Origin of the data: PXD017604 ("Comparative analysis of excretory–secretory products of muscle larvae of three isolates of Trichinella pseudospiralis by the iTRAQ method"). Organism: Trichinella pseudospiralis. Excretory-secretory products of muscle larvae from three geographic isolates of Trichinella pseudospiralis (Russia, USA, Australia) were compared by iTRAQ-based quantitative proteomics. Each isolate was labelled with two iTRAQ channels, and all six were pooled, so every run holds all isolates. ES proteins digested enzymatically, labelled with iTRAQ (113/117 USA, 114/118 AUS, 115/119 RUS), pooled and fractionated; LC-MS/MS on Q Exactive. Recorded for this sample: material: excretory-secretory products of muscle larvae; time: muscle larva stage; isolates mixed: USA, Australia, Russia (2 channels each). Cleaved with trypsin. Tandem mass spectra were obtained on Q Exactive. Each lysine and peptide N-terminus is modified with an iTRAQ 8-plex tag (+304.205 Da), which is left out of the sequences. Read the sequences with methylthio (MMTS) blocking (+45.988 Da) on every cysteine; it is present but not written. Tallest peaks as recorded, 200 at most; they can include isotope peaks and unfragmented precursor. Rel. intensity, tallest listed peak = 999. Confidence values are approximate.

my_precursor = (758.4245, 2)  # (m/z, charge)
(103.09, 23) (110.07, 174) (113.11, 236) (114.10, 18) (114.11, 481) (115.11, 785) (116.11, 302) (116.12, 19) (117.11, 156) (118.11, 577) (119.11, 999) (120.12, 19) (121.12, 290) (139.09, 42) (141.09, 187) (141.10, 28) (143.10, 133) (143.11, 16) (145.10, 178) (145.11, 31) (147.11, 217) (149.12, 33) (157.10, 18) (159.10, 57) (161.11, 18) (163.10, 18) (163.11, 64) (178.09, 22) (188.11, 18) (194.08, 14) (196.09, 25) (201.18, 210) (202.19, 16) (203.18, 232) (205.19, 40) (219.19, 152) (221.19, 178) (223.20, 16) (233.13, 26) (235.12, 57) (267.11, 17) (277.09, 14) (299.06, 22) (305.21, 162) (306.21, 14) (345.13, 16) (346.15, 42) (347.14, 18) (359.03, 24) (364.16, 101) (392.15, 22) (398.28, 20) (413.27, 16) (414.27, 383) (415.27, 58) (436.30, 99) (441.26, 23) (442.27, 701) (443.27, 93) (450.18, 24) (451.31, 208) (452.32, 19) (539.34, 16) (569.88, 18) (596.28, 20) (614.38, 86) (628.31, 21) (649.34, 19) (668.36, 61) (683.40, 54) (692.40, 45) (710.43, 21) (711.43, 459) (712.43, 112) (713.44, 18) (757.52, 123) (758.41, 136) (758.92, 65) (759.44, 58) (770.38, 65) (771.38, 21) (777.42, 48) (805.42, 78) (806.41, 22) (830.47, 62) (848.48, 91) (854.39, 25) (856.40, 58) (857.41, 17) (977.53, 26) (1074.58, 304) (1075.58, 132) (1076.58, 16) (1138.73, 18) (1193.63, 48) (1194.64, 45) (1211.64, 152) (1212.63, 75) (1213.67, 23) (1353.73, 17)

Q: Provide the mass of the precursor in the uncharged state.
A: 1514.834 Da, where the mass equals 2 times (m/z − 1.00728).

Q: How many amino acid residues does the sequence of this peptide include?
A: 7 residues long.

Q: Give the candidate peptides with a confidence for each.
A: HPEHPYK (confident, 99%)

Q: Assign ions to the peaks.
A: imm H (110.07); tag reporter (113.11); tag reporter (114.10); tag reporter (114.11); tag reporter (115.11); tag reporter (116.11); tag reporter (116.12); tag reporter (117.11); tag reporter (118.11); tag reporter (119.11); tag reporter (120.12); tag reporter (121.12); internal HP (235.12); internal EH (267.11); cleaved tag (305.21); cleaved tag isotope (306.21); a1 (414.27); a1 isotope (415.27); b1 (442.27); b1 isotope (443.27); y1 (451.31); y1 isotope (452.32); y2 (614.38); b3 (668.36); y3 (711.43); y3 isotope (712.43); y3 2nd isotope (713.44); a4 (777.42); b4 (805.42); b4 isotope (806.41); y4-H2O (830.47); y4 (848.48); y5 (977.53); y6 (1074.58); y6 isotope (1075.58); y6 2nd isotope (1076.58)

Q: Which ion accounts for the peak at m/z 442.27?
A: The peak at m/z 442.27 belongs to b1, i.e. the first residue (H), charge 1+.